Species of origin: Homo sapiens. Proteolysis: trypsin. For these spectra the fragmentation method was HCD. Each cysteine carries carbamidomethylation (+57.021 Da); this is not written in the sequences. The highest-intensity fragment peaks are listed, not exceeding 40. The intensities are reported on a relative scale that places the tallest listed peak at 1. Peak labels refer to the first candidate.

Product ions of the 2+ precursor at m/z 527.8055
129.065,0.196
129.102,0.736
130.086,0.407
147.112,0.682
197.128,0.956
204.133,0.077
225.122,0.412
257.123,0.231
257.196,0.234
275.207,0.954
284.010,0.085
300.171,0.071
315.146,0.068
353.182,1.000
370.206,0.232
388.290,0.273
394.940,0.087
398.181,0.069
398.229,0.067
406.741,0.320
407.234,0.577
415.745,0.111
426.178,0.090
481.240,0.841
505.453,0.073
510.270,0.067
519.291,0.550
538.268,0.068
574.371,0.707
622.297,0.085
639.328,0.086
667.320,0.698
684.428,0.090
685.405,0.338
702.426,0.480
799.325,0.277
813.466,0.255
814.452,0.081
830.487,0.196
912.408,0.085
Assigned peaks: y1 = 147.11 | y2 = 275.21 | y3 = 388.29 | y4 = 574.37 | y5 = 702.43 | y6 = 830.49 | y6^2 = 415.75 | b2 = 225.12 | b3 = 353.18 | b4 = 481.24 | b5 = 667.32 | y1-H2O = 129.10 | y1-NH3 = 130.09 | y2-H2O = 257.20 | y5-NH3 = 685.41 | y6-NH3 = 813.47 | y6-NH3^2 = 407.23 | a2 = 197.13 | a5 = 639.33 | prec-NH3^2 = 519.29 | internal QQ = 257.12 | internal WI = 300.17 | internal QW = 315.15 | internal IQQ = 370.21
Top hit: (pyro)-QIQQWIKK (near certain, 99%)
Molecular formula: C50H79N13O12; Theoretical neutral mass: 1053.5971 Da; Share of listed intensity explained: 86%; Bond coverage: 6 of 7; Source protein: Translation initiation factor IF-3, mitochondrial (MTIF3, Q9H2K0); Position in protein: 178-185; Protein's organism: Homo sapiens; Observed mass: 1053.596 Da; Order not fixed by the main ion series: Q1-I2